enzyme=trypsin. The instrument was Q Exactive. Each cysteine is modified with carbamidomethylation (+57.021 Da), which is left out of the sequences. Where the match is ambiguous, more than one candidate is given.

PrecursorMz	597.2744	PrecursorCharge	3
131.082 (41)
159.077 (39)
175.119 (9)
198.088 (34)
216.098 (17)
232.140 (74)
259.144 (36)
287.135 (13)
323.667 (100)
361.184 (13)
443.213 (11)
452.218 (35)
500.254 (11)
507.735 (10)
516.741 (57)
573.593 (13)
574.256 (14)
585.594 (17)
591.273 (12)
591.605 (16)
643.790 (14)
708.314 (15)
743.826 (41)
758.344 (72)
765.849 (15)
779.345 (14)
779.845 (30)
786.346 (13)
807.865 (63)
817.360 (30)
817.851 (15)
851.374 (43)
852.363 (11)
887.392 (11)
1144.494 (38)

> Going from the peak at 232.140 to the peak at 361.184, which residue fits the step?
The gap amounts to 129.044; the matching residue is glutamate (E) at residue mass 129.043.

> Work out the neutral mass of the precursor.
1788.801 Da, found by subtracting 1.00728 from the m/z and multiplying the difference by 3.

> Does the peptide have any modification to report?
No, none.

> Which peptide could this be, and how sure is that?
ASGAAERDEQEEREGR 99%

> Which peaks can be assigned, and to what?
{"y1": 175.119, "y2": 232.140, "y3": 361.184, "y4(2+)": 259.144, "y5(2+)": 323.667, "y7(2+)": 452.218, "y8(2+)": 516.741, "y9(2+)": 574.256, "y15(3+)": 573.593, "b2": 159.077, "b3": 216.098, "b4": 287.135, "b8": 758.344, "b9": 887.392, "b11": 1144.494, "b14(2+)": 779.845, "y4-17": 500.254, "y7-18(2+)": 443.213, "y8-18(2+)": 507.735, "y10-17(2+)": 643.790, "y11-17(2+)": 708.314, "y12-17(2+)": 743.826, "y13-17(2+)": 779.345, "y14-17(2+)": 807.865, "y15-17(2+)": 851.374, "b3-18": 198.088, "a2": 131.082, "parent-18(3+)": 591.273, "parent-17(3+)": 591.605}